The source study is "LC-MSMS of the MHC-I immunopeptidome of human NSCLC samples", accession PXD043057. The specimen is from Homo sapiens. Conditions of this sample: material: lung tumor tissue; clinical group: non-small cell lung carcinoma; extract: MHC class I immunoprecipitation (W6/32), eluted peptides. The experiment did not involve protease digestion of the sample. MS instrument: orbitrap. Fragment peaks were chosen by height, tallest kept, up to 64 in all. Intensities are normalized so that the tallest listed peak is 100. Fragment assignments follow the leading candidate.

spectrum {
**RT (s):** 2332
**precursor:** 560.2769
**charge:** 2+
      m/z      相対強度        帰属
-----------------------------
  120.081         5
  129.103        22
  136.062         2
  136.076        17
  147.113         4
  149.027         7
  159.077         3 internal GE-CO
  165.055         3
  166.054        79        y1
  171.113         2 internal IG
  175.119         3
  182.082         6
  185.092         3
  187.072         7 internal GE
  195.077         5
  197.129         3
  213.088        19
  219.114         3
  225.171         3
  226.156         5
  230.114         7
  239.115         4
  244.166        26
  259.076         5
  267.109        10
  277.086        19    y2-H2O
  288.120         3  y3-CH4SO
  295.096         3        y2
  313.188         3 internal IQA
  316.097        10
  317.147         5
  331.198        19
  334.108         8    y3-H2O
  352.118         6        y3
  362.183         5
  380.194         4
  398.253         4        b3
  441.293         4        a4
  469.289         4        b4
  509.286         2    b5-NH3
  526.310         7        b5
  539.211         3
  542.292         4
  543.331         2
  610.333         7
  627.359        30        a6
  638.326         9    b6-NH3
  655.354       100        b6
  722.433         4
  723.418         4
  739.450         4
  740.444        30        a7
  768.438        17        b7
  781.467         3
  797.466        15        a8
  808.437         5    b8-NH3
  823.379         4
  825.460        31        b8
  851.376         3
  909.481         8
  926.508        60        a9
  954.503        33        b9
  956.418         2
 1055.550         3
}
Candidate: RIQAGEIGEM(+15.99)
Match confidence: 99%
Competing matches: none in contention
Modifications: oxidation on M10 | Formula: C45H78N14O17S | Calculated monoisotopic mass: 1118.5390 Da | Precursor error: +0.2 ppm | From protein: Y-box-binding protein 3 (YBX3, P16989) | Protein's organism: Homo sapiens | Residues the ladder does not order: R1-Q3